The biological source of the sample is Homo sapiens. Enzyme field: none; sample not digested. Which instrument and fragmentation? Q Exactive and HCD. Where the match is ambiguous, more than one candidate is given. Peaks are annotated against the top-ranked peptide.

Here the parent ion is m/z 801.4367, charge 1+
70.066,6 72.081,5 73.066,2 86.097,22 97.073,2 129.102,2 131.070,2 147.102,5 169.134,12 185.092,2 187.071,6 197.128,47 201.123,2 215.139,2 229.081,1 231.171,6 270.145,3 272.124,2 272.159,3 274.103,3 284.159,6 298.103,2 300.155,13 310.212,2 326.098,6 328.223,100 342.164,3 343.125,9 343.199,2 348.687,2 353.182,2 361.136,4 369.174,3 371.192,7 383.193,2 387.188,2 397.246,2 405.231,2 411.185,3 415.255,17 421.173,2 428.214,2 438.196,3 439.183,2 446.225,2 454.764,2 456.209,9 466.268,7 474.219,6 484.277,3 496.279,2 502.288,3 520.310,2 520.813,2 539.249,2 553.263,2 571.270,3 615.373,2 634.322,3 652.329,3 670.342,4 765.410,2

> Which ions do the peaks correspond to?
328.223 y3+ | 197.128 int PV | 86.097 imm L/I | 415.255 y4+ | 300.155 b3+ | 169.134 int PV-CO | 456.209 b5-H2O+ | 371.192 int SSPV | 231.171 y2+ | 70.066 imm P | 474.219 b5+ | 284.159 int SPV | 187.071 b2+ | 72.081 imm V | 670.342 b7+ | 502.288 y5+ | 652.329 b7-H2O+ | 571.270 b6+ | 369.174 b4-H2O+ | 272.159 a3+ | 484.277 y5-H2O+ | 387.188 b4+ | 201.123 int IS | 272.124 int SSP | 310.212 y3-H2O+ | 446.225 a5+ | 185.092 int SP | 553.263 b6-H2O+ | 397.246 y4-H2O+ | 615.373 y6+

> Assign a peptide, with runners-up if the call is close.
{"GEISSPVI": "99%"}